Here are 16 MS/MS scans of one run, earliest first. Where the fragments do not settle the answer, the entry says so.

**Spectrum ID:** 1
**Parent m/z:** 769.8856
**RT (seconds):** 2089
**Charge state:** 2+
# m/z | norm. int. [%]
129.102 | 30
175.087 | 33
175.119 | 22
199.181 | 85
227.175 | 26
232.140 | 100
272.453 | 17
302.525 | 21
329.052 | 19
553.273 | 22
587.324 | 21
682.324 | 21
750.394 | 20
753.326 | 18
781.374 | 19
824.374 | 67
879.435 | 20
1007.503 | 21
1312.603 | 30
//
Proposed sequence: LIDSTGKAQMFDGR (90%)
PTMs: none
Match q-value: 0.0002
What each peak is:
y1 175.12
y2 232.14
y6 753.33
y7 824.37
y12 1312.60
b2 227.18
a2 199.18

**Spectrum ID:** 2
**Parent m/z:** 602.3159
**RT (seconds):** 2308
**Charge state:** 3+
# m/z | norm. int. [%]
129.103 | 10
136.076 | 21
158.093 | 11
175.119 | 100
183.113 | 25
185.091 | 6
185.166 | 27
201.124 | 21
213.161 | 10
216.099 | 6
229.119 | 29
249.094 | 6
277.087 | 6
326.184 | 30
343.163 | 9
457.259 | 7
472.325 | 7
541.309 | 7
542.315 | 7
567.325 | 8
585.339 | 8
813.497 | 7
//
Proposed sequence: LDNYDTNRQGGVIAIR (90%)
PTMs: none
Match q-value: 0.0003
What each peak is:
y1 175.12
y4 472.33
y8 813.50
b2 229.12
b3 343.16
y1-17 158.09
a2 201.12
int VI-28 185.17
int VI 213.16
int TN 216.10
Imm-Y 136.08

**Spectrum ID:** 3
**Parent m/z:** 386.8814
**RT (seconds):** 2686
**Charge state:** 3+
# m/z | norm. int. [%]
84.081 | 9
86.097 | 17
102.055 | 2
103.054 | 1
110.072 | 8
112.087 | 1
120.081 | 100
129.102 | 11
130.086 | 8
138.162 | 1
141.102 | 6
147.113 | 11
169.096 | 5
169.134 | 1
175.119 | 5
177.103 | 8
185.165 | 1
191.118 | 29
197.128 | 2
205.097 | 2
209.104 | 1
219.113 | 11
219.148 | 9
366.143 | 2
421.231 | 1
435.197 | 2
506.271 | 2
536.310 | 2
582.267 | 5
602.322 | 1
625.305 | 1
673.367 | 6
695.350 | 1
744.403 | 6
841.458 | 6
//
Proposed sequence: AFVPAHEFLK (99%)
PTMs: none
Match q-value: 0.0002
What each peak is:
y1 147.11
y4 536.31
y5 673.37
y6 744.40
y7 841.46
y7^2 421.23
b2 219.11
y1-18 129.10
y1-17 130.09
a2 191.12
int PA-28 141.10
int PA 169.10
int VP-28 169.13
int VP 197.13
int AH 209.10
int PAHE 435.20
int PAHEF 582.27
int PAHEFL 695.35
Imm-K-17 84.08
Imm-L/I 86.10
Imm-E 102.06
Imm-H 110.07
Imm-F 120.08

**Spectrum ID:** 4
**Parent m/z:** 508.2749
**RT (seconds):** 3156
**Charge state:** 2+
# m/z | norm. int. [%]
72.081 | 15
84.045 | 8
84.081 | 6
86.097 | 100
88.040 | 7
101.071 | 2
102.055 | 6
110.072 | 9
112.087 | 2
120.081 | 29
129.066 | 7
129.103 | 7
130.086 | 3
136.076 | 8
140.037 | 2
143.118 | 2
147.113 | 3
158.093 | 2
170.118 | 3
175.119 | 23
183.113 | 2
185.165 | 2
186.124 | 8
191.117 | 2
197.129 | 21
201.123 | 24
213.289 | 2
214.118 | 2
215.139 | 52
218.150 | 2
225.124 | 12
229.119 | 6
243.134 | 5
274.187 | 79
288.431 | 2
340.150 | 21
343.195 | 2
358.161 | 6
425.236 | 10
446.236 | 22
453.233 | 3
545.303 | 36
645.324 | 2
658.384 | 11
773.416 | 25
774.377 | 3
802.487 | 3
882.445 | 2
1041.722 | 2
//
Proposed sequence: EIDIVGDVR (99%)
PTMs: none
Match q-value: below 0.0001
What each peak is:
y1 175.12
y2 274.19
y4 446.24
y5 545.30
y6 658.38
y7 773.42
b2 243.13
b3 358.16
y1-17 158.09
b2-18 225.12
b3-18 340.15
b4-18 453.23
a1 102.06
a2 215.14
int ID-28 201.12
int ID 229.12
Imm-V 72.08
Imm-E-18 84.05
Imm-L/I 86.10
Imm-D 88.04
Imm-R-17 112.09

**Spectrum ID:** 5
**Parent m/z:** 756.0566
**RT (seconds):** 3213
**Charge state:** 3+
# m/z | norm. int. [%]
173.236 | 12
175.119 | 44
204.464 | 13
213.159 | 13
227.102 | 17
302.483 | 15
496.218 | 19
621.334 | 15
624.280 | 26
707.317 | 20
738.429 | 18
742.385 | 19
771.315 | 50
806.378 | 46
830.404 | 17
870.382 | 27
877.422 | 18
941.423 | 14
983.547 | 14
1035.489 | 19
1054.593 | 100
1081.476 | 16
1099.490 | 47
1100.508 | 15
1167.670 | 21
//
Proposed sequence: KPTGIIGASTGAIGTAVM(ox)QSSM(ox)R (90%)
PTMs: oxidation on M18 and oxidation on M22
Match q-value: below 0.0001
What each peak is:
y1 175.12
y4 496.22
y5 624.28
y6 771.32
y7 870.38
y8 941.42
y10 1099.49
b11 983.55
b12 1054.59
b13 1167.67
y6-64 707.32
y7-64 806.38
y8-64 877.42
y10-64 1035.49
y10-18 1081.48

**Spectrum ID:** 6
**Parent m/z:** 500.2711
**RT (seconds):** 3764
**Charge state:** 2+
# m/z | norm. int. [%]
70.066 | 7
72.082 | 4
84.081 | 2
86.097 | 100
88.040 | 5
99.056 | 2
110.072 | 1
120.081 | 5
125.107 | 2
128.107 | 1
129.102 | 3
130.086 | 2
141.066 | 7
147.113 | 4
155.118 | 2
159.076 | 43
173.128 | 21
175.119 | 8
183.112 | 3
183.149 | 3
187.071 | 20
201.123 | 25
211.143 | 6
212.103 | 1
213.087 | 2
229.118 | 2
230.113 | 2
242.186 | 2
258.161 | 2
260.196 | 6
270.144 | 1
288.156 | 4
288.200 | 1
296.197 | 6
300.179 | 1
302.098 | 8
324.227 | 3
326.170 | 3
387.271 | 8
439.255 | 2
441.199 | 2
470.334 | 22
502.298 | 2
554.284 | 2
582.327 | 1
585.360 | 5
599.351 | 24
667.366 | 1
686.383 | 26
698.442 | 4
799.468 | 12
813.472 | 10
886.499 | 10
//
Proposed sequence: DADIDPLLK (99%)
PTMs: none
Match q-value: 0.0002
What each peak is:
y1 147.11
y2 260.20
y4 470.33
y5 585.36
y6 698.44
y7 813.47
b2 187.07
b3 302.10
y1-18 129.10
y1-17 130.09
y2-18 242.19
a1 88.04
a2 159.08
int PL-28 183.15
int DI-28 201.12
int PL 211.14
int DP 213.09
int DI 229.12
int PLL 324.23
int IDP 326.17
int IDPL 439.26
int DIDP 441.20
Imm-P 70.07
Imm-K-17 84.08
Imm-L/I 86.10

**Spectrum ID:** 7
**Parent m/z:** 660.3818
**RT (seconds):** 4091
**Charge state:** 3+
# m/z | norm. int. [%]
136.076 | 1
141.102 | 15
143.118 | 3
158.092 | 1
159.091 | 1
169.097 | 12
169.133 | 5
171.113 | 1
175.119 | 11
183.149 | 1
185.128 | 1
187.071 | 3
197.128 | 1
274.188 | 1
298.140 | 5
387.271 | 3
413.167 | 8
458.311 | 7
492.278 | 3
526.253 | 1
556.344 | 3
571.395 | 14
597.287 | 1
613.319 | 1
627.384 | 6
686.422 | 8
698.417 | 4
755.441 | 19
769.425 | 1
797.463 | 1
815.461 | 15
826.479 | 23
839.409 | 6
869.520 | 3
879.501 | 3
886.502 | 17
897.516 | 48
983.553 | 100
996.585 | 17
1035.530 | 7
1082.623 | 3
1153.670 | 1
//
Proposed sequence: KGVTGLAAGAAVPAEDIALVR (85%) or KGVTGLAAGAAVPAEDLALVR (15%)
PTMs: none
What each peak is for the leading candidate:
y1 175.12
y2 274.19
y3 387.27
y4 458.31
y5 571.40
y6 686.42
y7 815.46
y8 886.50
y9 983.55
y9^2 492.28
y10 1082.62
y11 1153.67
y17^2 797.46
b6 556.34
b7 627.38
b8 698.42
b9 755.44
b10 826.48
b11 897.52
b12 996.59
y1-17 158.09
b2-17 169.10
b11-18 879.50
a11 869.52
int GL-28 143.12
int VP-28 169.13
int GL 171.11
int LA 185.13
int VP 197.13
int PAE 298.14
int PAED 413.17
int PAEDI 526.25
int PAEDIA 597.29

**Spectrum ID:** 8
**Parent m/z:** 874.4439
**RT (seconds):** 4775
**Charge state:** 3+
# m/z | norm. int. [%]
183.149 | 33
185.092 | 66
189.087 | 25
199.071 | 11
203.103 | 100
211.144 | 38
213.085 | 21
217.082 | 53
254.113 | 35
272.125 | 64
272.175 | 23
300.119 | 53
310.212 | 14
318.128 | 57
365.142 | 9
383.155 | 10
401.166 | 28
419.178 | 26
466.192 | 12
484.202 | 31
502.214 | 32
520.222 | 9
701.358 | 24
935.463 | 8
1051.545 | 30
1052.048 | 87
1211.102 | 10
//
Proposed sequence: TTSETPLVSVLDETGRYAPSAAAER (60%)
What each peak is:
y7 701.36
y9 935.46
y20^2 1051.55
b2 203.10
b4 419.18
b5 520.22
b2-18 185.09
b3-18 272.13
b4-18 401.17
b5-18 502.21
int PL-28 183.15
int TS 189.09
int SE-18 199.07
int PL 211.14
int SE 217.08
int TSE-18 300.12
int PLV 310.21
int TSE 318.13

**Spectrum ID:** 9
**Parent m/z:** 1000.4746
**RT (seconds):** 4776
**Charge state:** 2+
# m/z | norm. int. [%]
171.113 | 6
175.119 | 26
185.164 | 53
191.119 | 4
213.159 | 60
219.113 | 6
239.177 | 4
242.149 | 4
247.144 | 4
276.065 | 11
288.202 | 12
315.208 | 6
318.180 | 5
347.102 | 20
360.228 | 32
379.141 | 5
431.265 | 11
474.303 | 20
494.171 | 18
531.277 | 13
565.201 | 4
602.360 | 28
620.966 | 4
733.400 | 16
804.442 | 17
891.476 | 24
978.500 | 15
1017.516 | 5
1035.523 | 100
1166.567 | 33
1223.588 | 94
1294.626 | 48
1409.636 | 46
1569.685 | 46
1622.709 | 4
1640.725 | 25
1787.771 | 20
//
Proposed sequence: IVFAC(cam)DAGMGSSAMGASVLR (99%)
PTMs: carbamidomethylation on C5
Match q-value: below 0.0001
What each peak is:
y1 175.12
y2 288.20
y4 474.30
y6 602.36
y7 733.40
y8 804.44
y9 891.48
y10 978.50
y11 1035.52
y12 1166.57
y13 1223.59
y14 1294.63
y15 1409.64
y16 1569.69
y17 1640.73
y18 1787.77
b2 213.16
b3 360.23
b4 431.27
y11-18 1017.52
y17-18 1622.71
a2 185.16
int FA-28 191.12
int FA 219.11
int VF 247.14
int C(cam)D 276.07
int VFA 318.18
int AC(cam)D 347.10
int FAC(cam) 379.14
int FAC(cam)D 494.17

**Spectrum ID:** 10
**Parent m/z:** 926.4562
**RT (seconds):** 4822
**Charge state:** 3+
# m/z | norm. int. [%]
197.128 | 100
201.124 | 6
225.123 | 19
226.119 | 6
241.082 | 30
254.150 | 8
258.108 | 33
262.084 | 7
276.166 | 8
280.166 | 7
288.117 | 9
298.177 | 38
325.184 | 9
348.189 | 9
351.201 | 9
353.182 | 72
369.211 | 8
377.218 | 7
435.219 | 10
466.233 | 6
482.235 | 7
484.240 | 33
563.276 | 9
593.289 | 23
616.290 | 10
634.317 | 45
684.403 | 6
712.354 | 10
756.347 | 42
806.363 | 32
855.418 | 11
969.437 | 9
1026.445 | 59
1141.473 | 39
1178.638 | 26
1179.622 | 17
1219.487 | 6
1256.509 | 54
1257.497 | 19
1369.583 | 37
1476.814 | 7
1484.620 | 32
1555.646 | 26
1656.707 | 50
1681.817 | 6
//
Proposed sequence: (pyro)-QLQEPAYFHPDKDGSLLVYGTSGSGK (90%)
PTMs: cyclisation to pyroglutamate on the N-terminus
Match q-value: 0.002
What each peak is:
y4 348.19
y5 435.22
y7 593.29
y8 756.35
y9 855.42
b2 225.12
b3 353.18
a2 197.13
a3 325.18
int PAYFH 616.29

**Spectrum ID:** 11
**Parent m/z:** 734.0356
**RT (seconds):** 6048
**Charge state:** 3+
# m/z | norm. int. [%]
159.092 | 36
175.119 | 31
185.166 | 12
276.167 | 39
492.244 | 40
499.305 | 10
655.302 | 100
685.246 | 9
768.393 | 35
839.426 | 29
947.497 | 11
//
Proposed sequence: AKWIAETFLDDAALYSETR (90%)
PTMs: none
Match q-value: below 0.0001
What each peak is:
y1 175.12
y2 276.17
y4 492.24
y5 655.30
y6 768.39
y7 839.43
b4 499.31
b8 947.50
Imm-W 159.09

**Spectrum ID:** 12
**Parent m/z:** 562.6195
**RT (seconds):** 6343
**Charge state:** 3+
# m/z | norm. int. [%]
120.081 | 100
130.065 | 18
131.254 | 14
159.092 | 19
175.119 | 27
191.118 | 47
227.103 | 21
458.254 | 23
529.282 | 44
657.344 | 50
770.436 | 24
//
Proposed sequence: AFADPEWVLQAPWR (90%)
PTMs: none
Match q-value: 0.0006
What each peak is:
y1 175.12
y3 458.25
y4 529.28
y5 657.34
y6 770.44
a2 191.12
int PE 227.10
Imm-F 120.08
Imm-W 159.09

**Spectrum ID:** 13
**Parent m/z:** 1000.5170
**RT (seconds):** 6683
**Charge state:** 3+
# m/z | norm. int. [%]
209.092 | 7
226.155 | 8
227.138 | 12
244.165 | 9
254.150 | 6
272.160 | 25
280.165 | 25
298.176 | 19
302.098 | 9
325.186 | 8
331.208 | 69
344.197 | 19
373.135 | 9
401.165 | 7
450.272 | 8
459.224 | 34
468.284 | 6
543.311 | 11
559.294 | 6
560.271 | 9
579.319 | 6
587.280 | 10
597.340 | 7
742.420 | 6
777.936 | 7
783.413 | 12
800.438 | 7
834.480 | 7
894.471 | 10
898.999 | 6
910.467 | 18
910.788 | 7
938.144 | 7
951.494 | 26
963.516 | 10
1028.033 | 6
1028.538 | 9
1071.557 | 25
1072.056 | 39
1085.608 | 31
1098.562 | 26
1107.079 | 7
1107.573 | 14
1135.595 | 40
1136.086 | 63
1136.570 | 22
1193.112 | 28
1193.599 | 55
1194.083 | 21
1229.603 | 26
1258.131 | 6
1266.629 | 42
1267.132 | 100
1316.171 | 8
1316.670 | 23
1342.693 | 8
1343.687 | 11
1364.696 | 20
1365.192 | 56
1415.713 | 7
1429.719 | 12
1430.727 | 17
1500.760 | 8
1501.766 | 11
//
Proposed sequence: VATPVFDGASEEEIAGLLDATIPTRDGVR (99%)
PTMs: none
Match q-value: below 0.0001
What each peak is:
y3 331.21
y7 800.44
y10 1085.61
y10^2 543.31
y14^2 742.42
y15^2 777.94
y16^2 834.48
y17^2 899.00
y18^2 963.52
y19^2 1028.03
y20^2 1071.56
y21^2 1107.08
y22^2 1135.60
y23^2 1193.11
y24^2 1266.63
y25^2 1316.17
y26^2 1364.70
b3 272.16
b5 468.28
y7-17 783.41
y21-17^2 1098.56
y24-17^2 1258.13
b3-18 254.15
b5-18 450.27
b6-18 597.34
a3 244.17
int TPV-18 280.17
int TPV 298.18
int PVF 344.20
int PVFD 459.22
int PVFDGA 587.28
y19^2 isotope 1028.54
y20^2 isotope 1072.06
y21^2 isotope 1107.57
y24^2 isotope 1267.13
y25^2 isotope 1316.67
y26^2 isotope 1365.19

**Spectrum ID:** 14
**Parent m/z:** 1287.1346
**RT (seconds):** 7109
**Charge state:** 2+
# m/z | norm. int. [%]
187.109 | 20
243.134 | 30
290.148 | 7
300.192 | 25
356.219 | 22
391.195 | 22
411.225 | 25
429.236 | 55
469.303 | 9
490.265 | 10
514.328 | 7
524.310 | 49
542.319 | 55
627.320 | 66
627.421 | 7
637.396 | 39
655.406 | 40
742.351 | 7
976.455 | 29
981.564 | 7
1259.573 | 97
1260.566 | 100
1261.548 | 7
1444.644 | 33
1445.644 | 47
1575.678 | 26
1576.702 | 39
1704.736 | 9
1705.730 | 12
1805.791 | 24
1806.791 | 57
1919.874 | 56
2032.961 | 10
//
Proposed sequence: SVIELILTEMGQPADAYDHVTDR (99%)
PTMs: none
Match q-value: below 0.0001
What each peak is:
y2 290.15
y3 391.20
y4 490.27
y5 627.32
y6 742.35
y8 976.46
y11 1259.57
y13 1444.64
y14 1575.68
y15 1704.74
y16 1805.79
b2 187.11
b3 300.19
b4 429.24
b5 542.32
b6 655.41
b4-18 411.23
b5-18 524.31
b6-18 637.40
a5 514.33
int IE 243.13
int IEL 356.22
int IELI 469.30
y11 isotope 1260.57
y13 isotope 1445.64
y15 isotope 1705.73

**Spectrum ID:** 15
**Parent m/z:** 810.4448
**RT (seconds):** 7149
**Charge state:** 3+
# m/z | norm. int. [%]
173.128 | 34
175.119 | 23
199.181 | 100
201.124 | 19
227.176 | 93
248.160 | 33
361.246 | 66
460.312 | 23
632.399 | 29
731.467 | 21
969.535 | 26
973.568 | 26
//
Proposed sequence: LLAAADVTVDASSLEQNVTAVLTK (90%)
PTMs: none
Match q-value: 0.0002
What each peak is:
y2 248.16
y3 361.25
y4 460.31
y6 632.40
y7 731.47
y9 973.57
b2 227.18
b10 969.54
a2 199.18
int VT-28 173.13
int VT 201.12

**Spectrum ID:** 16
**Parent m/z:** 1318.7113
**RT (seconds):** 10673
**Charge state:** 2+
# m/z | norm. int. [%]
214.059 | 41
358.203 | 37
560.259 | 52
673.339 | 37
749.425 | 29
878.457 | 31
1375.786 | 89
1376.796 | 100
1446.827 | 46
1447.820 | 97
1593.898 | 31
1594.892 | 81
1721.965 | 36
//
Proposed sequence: LSTEELLEQFAGLTLIELNEFVK (90%)
PTMs: none
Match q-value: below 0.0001
What each peak is:
y6 749.43
y7 878.46
y12 1375.79
y13 1446.83
y14 1593.90
y15 1721.97
b5 560.26
b6 673.34
y12 isotope 1376.80

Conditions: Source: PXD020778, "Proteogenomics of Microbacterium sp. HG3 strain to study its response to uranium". The sample derives from Microbacterium sp. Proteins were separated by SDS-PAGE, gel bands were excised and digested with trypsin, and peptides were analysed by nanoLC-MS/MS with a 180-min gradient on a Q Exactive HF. Conditions of this sample: strain: HG3. The protease used was trypsin. The instrument was Q Exactive HF.